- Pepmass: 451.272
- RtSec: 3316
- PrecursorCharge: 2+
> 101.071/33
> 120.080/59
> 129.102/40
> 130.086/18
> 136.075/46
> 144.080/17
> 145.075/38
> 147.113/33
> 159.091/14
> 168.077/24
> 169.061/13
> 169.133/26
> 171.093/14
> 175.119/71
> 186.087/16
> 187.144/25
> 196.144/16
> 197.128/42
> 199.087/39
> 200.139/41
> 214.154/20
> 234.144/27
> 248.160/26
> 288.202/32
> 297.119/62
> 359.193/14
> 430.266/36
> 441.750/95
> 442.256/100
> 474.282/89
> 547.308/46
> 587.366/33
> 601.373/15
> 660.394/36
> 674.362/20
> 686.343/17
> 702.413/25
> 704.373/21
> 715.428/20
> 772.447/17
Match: QLLGIETK
Estimated confidence: 0.70
Alternatives: QLLGLETK (prob. 0.25)
The I/L forms fit the peaks equally well.
Observed mass: 900.529 Da
Assignments, taking the likeliest candidate:
m/z 547.308: y_5
m/z 129.102: y_1-18
m/z 660.394: y_6
m/z 147.113: y_1
m/z 101.071: a_1
m/z 248.160: y_2
m/z 214.154: a_2
m/z 130.086: y_1-17
m/z 359.193: y_3-18
Looks chimeric with: QGQIWIR (2+, m/z 450.76): y_1 175.119, b_2 186.087, y_2 288.202, y_3 474.282, y_4 587.366, y_5 715.428, y_6 772.447

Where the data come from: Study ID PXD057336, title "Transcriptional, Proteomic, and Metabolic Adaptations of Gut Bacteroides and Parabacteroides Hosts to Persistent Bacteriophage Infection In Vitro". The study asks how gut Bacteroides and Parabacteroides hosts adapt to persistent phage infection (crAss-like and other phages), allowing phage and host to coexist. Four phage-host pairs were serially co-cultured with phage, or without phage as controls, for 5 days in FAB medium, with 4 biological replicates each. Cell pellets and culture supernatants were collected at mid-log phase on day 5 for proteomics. The peptides result from digestion with trypsin. MS instrument: Orbitrap Exploris 480 | fragmentation: HCD.